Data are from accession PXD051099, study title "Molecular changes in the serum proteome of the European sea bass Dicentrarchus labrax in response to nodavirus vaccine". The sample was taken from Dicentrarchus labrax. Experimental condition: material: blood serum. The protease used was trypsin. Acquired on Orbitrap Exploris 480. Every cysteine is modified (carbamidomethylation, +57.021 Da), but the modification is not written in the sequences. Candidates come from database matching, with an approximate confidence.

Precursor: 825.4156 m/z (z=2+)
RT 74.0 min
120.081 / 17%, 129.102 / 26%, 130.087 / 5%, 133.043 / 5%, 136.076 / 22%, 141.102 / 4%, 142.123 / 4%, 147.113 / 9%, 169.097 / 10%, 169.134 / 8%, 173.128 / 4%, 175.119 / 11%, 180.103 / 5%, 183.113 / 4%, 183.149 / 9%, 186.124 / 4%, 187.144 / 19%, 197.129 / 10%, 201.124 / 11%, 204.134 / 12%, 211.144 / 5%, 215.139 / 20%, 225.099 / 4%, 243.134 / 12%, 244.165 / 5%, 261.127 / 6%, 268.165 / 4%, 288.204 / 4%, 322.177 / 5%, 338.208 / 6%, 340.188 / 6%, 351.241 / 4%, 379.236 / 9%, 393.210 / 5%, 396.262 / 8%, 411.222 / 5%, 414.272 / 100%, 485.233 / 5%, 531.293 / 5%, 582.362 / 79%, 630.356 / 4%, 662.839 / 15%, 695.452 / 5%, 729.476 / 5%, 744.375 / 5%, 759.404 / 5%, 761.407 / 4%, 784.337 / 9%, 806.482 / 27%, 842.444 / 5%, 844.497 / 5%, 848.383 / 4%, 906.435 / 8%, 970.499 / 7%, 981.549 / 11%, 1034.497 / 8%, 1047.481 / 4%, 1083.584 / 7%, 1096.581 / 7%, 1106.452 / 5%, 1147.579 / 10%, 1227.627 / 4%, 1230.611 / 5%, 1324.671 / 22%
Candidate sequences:
1. EILM[+15.9949]LQM[+15.9949]EVENLR - 0.90
Modifications: oxidation on M4 and oxidation on M7
Formula: C69H120N18O24S2
Monoisotopic mass: 1648.8164 Da
Precursor error: +0.1 ppm
Share of listed intensity explained: 17%
Protein: B30.2/SPRY domain-containing protein (si:ch211-14a17.10, A0A8P4GA14)
Location: 326-338
Protein's organism: Dicentrarchus labrax
Precursor neutral mass: 1648.817 Da
Order not shown by the fragments: E1-I2, L3-M4, E10-N11
Peak assignments: 175.119 y_1, 215.139 a_2, 243.134 b_2, 288.204 y_2, 338.208 b_3-H2O, 531.293 y_4, 630.356 y_5, 759.404 y_6, 842.444 y_7-CH4SO, 906.435 y_7, 970.499 y_8-CH4SO, 1034.497 y_8, 1083.584 y_9-CH4SO, 1147.579 y_9, 1230.611 y_10-CH4SO